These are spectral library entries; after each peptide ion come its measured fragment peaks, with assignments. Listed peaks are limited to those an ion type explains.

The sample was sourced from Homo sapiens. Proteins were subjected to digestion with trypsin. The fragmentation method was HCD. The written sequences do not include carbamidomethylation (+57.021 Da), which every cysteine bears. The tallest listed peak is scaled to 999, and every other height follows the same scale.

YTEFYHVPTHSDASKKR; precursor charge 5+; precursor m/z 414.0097
102.055	89	imm(E)
110.072	311	imm(H)
120.081	164	imm(F)
136.076	999	imm(Y)
175.119	103	y1
209.140	86	HV-CO internal
237.133	63	HV internal
295.193	42	y5++
301.130	66	YH internal
303.214	58	y2
396.226	48	y7++
448.197	60	FYH internal
454.914	56	y12+++
455.747	52	y8-H2O++
464.753	95	y8++
515.276	58	y9++
563.802	180	y10++
613.336	44	y11++
704.405	41	y6
791.439	131	y7
Certainty: 0.99

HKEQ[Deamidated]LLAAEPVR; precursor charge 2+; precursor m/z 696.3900
110.072	440	imm(H)
175.119	49	y1
248.151	118	b2-H2O
266.161	378	b2
354.216	32	y3-NH3
371.241	194	y3
377.193	57	b3-H2O
395.204	67	b3
500.279	44	y4
524.248	70	b4
571.320	58	y5
627.855	318	y11++
637.334	110	b5
642.361	300	y6
687.381	196	parent-H2O++
750.417	112	b6
755.443	258	y7
868.523	171	y8
997.573	288	y9
1021.533	61	b9
1108.598	44	y10-H2O
1126.613	999	y10
1254.703	94	y11
1255.711	111	y11 M+1
Certainty: 0.99